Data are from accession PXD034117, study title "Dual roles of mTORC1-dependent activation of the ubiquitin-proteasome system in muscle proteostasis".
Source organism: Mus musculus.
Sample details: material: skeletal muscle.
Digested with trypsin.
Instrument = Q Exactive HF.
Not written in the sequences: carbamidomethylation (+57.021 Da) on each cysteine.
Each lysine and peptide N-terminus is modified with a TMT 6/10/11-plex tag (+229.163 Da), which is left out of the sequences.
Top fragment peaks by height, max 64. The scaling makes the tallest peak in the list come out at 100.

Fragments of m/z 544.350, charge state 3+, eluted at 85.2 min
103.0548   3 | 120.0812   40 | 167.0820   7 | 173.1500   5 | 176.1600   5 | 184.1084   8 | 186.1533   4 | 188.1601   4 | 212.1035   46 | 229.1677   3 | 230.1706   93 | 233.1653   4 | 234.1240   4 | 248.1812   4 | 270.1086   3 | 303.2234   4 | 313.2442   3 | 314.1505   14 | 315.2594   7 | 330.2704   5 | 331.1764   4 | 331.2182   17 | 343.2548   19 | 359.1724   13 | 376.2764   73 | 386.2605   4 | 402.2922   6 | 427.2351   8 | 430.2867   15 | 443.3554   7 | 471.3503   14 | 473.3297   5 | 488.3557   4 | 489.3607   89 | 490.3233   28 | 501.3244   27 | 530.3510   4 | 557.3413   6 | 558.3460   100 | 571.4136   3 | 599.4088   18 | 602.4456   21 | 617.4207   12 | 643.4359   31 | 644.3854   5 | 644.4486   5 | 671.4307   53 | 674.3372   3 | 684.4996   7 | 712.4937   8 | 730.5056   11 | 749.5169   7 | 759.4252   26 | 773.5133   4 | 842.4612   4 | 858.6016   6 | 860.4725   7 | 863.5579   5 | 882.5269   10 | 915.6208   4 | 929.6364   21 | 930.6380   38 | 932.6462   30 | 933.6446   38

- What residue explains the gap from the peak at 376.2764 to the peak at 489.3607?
  That is a gap of 113.0843, so it matches leucine or isoleucine (L/I) (residue mass 113.0841).

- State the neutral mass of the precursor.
  1630.028 Da, i.e. (m/z − 1.00728) × 3.

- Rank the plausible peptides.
  TVAGIPNFILK
Probability correct: 99%
Other possibilities: -

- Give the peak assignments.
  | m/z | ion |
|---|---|
| 120.0812 | immonium F |
| 184.1084 | internal-PN-CO |
| 212.1035 | internal-PN |
| 230.1706 | cleaved tag |
| 303.2234 | a1 |
| 331.2182 | b1 |
| 359.1724 | internal-PNF |
| 376.2764 | y1 |
| 402.2922 | a2 |
| 430.2867 | b2 |
| 471.3503 | y2-H2O |
| 473.3297 | a3 |
| 489.3607 | y2 |
| 501.3244 | b3 |
| 530.3510 | a4 |
| 558.3460 | b4 |
| 602.4456 | y3 |
| 643.4359 | a5 |
| 671.4307 | b5 |
| 749.5169 | y4 |
| 863.5579 | y5 |
| 882.5269 | b7 |

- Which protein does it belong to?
  Focadhesin (Focad, A2AKG8), residues 806 to 816.